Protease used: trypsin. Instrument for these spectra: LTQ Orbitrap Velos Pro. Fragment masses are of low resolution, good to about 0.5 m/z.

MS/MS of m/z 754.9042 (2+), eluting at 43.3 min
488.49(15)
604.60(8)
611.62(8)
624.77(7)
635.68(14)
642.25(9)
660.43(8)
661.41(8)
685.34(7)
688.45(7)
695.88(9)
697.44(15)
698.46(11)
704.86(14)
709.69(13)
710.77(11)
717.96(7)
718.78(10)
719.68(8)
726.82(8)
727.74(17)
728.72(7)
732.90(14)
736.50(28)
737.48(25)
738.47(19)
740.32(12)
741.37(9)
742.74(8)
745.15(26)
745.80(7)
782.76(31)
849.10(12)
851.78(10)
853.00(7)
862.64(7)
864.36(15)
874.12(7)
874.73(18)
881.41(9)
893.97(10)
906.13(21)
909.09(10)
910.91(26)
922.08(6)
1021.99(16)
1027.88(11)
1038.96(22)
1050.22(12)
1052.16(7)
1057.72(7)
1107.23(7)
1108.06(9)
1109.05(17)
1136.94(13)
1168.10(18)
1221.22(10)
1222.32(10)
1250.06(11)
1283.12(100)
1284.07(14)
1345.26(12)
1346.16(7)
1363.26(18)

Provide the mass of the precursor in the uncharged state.
Using (m/z − 1.00728) × 2, the mass is 1507.794 Da.

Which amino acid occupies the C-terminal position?
Lysine (K).

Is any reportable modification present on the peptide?
No modifications to list.

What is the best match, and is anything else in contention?
1. IIDEQQFFDLLK | 99%

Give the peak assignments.
488.49 is y4; 635.68 is y5; 782.76 is y6; 910.91 is y7; 1038.96 is y8; 1168.10 is y9; 1283.12 is y10; 642.25 is y10++; 727.74 is b6; 874.73 is b7; 1136.94 is b9; 1250.06 is b10; 709.69 is b6-H2O; 1021.99 is b8 or y8-NH3; 728.72 is b6 13C; 1284.07 is y10 13C

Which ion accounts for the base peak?
The peak at m/z 1283.12 belongs to y10, i.e. the last 10 residues (DEQQFFDLLK), charge 1+.

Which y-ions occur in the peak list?
y4, y5, y6, y7, y8, y9 and y10.